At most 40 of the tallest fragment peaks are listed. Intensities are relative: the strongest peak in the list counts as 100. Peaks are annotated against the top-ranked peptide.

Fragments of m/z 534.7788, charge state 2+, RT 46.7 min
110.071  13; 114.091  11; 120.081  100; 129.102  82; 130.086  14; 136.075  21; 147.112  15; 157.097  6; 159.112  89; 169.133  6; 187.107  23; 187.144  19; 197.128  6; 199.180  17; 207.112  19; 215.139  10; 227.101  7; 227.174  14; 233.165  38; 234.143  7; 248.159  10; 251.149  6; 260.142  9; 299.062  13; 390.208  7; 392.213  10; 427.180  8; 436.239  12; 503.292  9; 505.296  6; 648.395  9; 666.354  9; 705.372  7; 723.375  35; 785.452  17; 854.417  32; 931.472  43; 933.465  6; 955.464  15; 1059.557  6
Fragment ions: 723.38 is y7+, 854.42 is y8+, 136.08 is imm(Y), 187.14 is a2+, 955.46 is y9+, 215.14 is b2+, 666.35 is y6+, 503.29 is y5+, 390.21 is y4+, 705.37 is y7-H2O+, 197.13 is b2-H2O+
Best candidate: ITMGYLSGAR
Probability: 99%
Modified residues: none
Mass error: -0.3 ppm
Explained intensity: 21%
Backbone bonds with an ion: 6 of 9
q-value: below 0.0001
Protein match: FTR1 family protein (HMPREF9195_02241, A0AA87NKS6)
Protein positions: 86-95
Measured neutral mass: 1067.543 Da

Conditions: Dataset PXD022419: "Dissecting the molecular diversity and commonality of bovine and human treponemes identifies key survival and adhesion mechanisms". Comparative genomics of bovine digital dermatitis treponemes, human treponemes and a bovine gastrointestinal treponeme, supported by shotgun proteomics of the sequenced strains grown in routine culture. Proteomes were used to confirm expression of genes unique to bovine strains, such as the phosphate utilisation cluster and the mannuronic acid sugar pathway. Sample conditions: material: cell pellet. Protein digestion was performed with trypsin. Instrument for these spectra: Q Exactive.